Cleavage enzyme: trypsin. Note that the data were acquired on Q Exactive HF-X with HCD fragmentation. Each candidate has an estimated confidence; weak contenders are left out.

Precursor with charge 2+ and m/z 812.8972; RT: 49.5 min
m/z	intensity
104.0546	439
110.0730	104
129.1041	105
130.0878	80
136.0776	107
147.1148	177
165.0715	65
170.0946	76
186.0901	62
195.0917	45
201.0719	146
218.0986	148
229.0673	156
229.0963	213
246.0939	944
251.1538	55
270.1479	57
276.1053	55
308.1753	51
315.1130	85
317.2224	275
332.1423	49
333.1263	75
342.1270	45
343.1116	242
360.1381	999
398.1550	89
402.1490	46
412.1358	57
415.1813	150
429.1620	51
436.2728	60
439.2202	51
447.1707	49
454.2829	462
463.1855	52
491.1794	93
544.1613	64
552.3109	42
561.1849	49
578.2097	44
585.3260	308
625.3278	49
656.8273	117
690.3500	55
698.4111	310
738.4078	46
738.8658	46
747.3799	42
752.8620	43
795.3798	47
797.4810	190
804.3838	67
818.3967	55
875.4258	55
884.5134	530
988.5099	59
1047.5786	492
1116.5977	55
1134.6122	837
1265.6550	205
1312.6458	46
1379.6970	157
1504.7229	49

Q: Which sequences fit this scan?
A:
* MNNMSYSVLMHGLK (99%)

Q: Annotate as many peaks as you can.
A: b3 360.14; b2 246.09; y10 1134.61; y8 884.51; y9 1047.58; y4 454.28; imm. M 104.05; y6 698.41; y5 585.33; y3 317.22; b3-17 343.11; internal-NN 229.10; y11 1265.66; y7 797.48; y1 147.11; y12 1379.70; b2-17 229.07; a2 218.10; imm. Y 136.08; y1-18 129.10; imm. H 110.07; b4 491.18; y1-17 130.09; internal-NMS 333.13; precursor-17^2+ 804.38; y4-18 436.27; y12^2+ 690.35; y10-18 1116.60; a4 463.19; internal-LMHG 439.22; internal-HGL 308.18; a3 332.14; internal-NNMS 447.17; b5-17 561.18; y13-17^2+ 738.87; b3-18 342.13; internal-HG 195.09; b5 578.21; y13^2+ 747.38

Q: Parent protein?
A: Large ribosomal subunit protein bL20 (rplT, A0A2R7ZZB3, Carnobacterium divergens), residues 71 to 84 (not unique: other genes encoding it, 1).